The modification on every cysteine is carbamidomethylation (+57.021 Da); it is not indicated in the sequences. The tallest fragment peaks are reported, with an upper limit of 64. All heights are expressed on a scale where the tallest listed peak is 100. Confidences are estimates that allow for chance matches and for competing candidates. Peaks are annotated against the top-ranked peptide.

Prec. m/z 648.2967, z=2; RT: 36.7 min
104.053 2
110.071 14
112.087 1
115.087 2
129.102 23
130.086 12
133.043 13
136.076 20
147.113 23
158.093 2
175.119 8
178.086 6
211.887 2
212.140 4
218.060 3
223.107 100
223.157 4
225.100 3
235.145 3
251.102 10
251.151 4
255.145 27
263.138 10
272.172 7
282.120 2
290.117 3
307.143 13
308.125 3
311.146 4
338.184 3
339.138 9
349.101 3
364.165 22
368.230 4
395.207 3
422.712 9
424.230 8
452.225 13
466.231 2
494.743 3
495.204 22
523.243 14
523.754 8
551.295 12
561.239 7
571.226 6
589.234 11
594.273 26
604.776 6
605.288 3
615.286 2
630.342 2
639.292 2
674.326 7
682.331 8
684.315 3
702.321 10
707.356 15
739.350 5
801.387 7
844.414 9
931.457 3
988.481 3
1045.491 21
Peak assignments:
immonium M: 104.053
immonium H: 110.071
y1-H2O+: 129.102
y1-NH3+: 130.086
immonium C(cam): 133.043
immonium Y: 136.076
y1+: 147.113
internal GC: 218.060
a2+: 223.107
internal HI-CO: 223.157
internal SH: 225.100
b2+: 251.102
internal HI: 251.151
internal GSH: 282.120
b3-H2O+: 290.117
y2+: 307.143
b3+: 308.125
internal SHI: 338.184
internal GGSH: 339.138
internal MGC: 349.101
y3+: 364.165
y7++: 422.712
y8++: 466.231
y9++: 494.743
y4+: 495.204
y10++: 523.243
a6+: 561.239
b6-H2O+: 571.226
b6+: 589.234
y5+: 594.273
y11++: 604.776
prec-H2O++: 639.292
a7+: 674.326
b7-H2O+: 684.315
b7+: 702.321
y6+: 707.356
b8+: 801.387
y7+: 844.414
y8+: 931.457
y9+: 988.481
y10+: 1045.491
Candidate peptides: {"SYGGSHIVMGCK": "99%"}
Modifications: only the fixed ones; Chemical formula: C54H86N16O17S2; Cleavages seen: 11 of 11; Measured neutral mass: 1294.579 Da

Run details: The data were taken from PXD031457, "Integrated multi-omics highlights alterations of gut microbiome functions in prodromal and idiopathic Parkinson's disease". Experimental condition: organism: human gut metagenome; material: feces. Enzyme used for proteolysis: trypsin. Instrument | Q Exactive HF.